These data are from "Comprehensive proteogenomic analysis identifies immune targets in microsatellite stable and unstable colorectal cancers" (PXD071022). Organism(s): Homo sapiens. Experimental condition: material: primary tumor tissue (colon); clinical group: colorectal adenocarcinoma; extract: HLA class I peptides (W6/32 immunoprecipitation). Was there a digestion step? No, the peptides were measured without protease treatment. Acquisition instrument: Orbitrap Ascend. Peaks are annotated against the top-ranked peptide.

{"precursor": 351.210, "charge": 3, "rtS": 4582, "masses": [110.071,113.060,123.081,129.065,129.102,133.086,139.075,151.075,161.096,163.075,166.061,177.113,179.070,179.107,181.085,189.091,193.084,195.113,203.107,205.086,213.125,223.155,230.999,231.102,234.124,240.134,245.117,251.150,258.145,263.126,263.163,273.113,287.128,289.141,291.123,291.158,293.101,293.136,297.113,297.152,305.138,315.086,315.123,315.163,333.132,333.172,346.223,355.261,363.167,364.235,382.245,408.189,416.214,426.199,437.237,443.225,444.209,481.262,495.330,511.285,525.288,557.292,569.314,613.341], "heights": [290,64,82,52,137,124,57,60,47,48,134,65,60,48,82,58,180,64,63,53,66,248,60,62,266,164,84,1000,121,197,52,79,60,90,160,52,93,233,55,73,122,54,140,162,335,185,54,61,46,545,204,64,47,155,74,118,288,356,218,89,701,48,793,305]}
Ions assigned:
m/z 382.245: y3
m/z 495.330: y4
m/z 258.145: b2
m/z 315.163: b3
m/z 444.209: b4
m/z 557.292: b5
m/z 364.235: y3-18
m/z 240.134: b2-18
m/z 297.152: b3-18
m/z 426.199: b4-18
m/z 416.214: a4
m/z 110.071: immonium H
Shortlist: {"KEGEIIHLI": "98%"}
Modified residues: none
Molecular formula: C48H82N12O14
Calculated monoisotopic mass: 1050.6073 Da
Bond coverage: 5 of 8
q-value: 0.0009
Organism: Homo sapiens
Neutral mass: 1050.608 Da